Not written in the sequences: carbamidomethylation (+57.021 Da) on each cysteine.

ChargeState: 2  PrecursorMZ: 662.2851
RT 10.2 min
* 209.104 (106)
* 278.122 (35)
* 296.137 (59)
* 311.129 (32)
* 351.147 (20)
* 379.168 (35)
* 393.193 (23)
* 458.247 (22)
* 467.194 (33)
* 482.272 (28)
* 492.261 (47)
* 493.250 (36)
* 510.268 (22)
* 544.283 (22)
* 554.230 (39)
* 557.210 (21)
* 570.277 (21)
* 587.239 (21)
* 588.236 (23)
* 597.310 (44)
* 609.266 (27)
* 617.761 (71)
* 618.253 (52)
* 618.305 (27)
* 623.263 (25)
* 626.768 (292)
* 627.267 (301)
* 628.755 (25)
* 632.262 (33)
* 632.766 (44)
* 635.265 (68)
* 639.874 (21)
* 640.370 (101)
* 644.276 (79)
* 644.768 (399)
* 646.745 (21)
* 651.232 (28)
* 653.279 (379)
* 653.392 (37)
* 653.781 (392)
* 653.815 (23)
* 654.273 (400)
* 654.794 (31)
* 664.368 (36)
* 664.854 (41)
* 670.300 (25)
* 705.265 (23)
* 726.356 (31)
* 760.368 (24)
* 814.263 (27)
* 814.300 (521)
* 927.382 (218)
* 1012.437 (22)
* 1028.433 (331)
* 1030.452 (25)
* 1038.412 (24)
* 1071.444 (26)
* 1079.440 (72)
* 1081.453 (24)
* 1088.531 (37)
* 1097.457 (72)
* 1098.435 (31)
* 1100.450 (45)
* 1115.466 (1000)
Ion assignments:
209.104,b2+
278.122,b3-H2O+
296.137,b3+
379.168,b4-H2O+
393.193,y3+
482.272,a5+
492.261,b5-H2O+
510.268,b5+
617.761,y10-H2O++
618.253,y10-NH3++
626.768,y10++
627.267,y10++ isotope
653.279,precursor-H2O++
653.781,precursor-NH3++
654.273,y5+
670.300,b6+
814.300,y6+
927.382,y7+
1028.433,y8+
1097.457,y9-H2O+
1098.435,y9-NH3+
1115.466,y9+
Interpretation: AHSTLCTCMSR - near certain
Mods: only the fixed ones
Monoisotopic mass: 1322.5530 Da
Intensity explained: 71%
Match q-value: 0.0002

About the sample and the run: The sample was taken from Adineta vaga. Sample conditions: material: whole animal soluble protein extract. Proteins were subjected to digestion with trypsin. The instrument was timsTOF Pro.